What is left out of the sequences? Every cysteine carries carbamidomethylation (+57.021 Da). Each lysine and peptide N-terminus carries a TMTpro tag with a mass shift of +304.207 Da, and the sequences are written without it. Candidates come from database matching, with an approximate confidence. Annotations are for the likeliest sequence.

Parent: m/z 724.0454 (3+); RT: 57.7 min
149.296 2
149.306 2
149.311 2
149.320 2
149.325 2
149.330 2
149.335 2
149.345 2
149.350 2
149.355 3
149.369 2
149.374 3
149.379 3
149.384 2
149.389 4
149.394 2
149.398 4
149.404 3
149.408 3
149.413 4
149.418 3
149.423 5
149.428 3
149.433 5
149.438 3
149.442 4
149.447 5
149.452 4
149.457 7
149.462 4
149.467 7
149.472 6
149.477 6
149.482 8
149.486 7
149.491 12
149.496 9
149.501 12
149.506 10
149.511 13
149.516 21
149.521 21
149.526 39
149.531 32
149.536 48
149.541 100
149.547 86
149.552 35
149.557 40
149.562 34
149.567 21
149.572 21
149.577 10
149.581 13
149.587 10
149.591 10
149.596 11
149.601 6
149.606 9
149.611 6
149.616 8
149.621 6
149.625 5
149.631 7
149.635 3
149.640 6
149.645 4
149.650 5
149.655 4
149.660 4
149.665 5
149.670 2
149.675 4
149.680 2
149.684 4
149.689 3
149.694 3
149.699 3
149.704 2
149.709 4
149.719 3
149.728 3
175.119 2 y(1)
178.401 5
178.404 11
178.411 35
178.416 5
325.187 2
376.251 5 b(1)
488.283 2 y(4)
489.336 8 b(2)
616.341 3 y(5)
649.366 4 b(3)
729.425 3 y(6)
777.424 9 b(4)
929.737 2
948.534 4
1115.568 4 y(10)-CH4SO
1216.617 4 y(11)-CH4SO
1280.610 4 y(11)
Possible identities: {"ALCQITDSTM[+15.9949]LQAIER": 0.90}
Formula: C84[13C]7H157N23[15N]2O31S2 | Share of listed intensity explained: 5% | Cleavages seen: 9 of 15 | From protein: Coatomer subunit gamma-1 (COPG1, Q9Y678) | Neutral mass: 2169.114 Da | Order not shown by the fragments: T6-M10, A13-E15

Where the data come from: Species: Homo sapiens. The sample: strain: HCT116; material: cell lysate; extract: soluble fraction after 48-58 °C heat gradient; multiplexed treatments: water control, O-acetyl-ADP-ribose, ADP-ribose, nicotinamide, NAD, AMP (1 mM each). Protein cleavage by trypsin. Run on Orbitrap Fusion Lumos, fragmented with HCD.